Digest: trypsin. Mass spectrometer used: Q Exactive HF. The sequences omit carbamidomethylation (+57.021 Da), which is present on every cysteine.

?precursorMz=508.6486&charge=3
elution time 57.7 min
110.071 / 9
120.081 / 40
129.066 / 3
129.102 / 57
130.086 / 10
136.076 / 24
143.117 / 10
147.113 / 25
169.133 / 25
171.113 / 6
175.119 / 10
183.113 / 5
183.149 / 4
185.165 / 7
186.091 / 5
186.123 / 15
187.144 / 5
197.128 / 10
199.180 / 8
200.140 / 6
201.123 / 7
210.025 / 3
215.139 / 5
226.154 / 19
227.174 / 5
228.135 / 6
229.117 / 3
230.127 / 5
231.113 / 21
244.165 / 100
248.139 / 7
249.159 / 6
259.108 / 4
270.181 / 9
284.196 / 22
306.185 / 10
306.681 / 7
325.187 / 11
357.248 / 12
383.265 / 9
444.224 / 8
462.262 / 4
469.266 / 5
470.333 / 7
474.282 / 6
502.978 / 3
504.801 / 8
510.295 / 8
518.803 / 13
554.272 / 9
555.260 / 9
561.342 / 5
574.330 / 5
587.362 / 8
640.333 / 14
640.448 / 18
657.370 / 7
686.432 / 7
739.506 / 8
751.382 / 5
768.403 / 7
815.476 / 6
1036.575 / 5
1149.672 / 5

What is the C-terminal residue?
Lysine, written K.

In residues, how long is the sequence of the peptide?
Peptide length = 14 residues.

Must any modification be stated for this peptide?
No, there is none to report.

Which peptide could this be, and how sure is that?
QFGKPVQVGIIIPK
Chance of being right: 99%

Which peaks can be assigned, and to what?
y1 147.113 | y2 244.165 | y3 357.248 | y4 470.333 | y7 739.506 | b6 657.370 | y1-H2O 129.102 | y1-NH3 130.086 | y2-H2O 226.154 | b2-NH3 259.108 | b4-NH3 444.224 | b7-NH3 768.403 | b9-H2O²⁺ 462.262 | b10-H2O²⁺ 518.803 | b11-H2O 1149.672 | a2 248.139 | precursor-NH3³⁺ 502.978 | int GI-CO 143.117 | int PV-CO 169.133 | int GI 171.113 | int GK 186.123 | int PV 197.128 | int II-CO 199.180 | int VQ-CO 200.140 | int II 227.174 | int VQ 228.135 | int VGI 270.181 | int GII 284.196 | int PVQ 325.187 | int VGII 383.265 | imm F 120.081

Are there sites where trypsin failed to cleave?
No missed cleavages.

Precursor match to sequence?
The m/z should be 508.6485 in theory, so the error is +0.3 ppm.

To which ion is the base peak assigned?
It is y2 at m/z 244.165: the last 2 residues (PK), charge 1+.